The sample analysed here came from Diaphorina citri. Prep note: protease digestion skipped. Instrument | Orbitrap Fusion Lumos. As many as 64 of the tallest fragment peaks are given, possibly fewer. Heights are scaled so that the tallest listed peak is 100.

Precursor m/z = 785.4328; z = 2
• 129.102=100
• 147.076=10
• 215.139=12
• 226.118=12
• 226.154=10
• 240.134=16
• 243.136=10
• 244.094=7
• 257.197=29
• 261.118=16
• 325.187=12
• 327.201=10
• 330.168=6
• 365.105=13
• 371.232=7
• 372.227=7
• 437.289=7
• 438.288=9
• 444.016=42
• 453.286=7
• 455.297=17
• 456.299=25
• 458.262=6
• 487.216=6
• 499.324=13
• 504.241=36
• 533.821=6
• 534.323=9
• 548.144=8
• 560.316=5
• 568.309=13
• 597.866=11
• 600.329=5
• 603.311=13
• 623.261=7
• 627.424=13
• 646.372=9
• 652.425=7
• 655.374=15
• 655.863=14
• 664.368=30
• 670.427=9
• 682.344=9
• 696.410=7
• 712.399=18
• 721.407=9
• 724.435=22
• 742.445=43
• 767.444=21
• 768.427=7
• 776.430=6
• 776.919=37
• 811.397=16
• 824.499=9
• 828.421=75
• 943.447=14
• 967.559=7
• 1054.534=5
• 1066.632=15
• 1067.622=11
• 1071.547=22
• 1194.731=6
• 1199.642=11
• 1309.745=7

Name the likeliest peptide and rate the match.
LEKKKDPQVKDNQ
Assignment confidence: 99%

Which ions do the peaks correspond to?
y1 147.076 | a2 215.139 | int(PQ) 226.118 | b2 243.136 | y2-NH3 244.094 | int(KK) 257.197 | y2 261.118 | int(PQV) 325.187 | b3 371.232 | int(KKD) 372.227 | int(PQVK) 453.286 | y4-NH3 487.216 | b4 499.324 | y4 504.241 | b9²⁺ 533.821 | int(PQVKD) 568.309 | b10²⁺ 597.866 | y10²⁺ 600.329 | y5 603.311 | b5 627.424 | b11-H2O²⁺ 646.372 | b11²⁺ 655.374 | y11-NH3²⁺ 655.863 | y11²⁺ 664.368 | b12²⁺ 712.399 | b6-H2O 724.435 | b6 742.445 | prec-H2O²⁺ 776.430 | prec-NH3²⁺ 776.919 | y7-NH3 811.397 | y7 828.421 | y8 943.447 | b8 967.559 | y9-NH3 1054.534 | b9 1066.632 | y9 1071.547 | b10 1194.731 | y10 1199.642 | b11 1309.745

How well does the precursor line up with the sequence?
The computed m/z is 785.4334; the error is therefore -0.7 ppm.

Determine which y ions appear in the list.
y1, y2, y4, y5, y7, y8, y9, y10 and y11.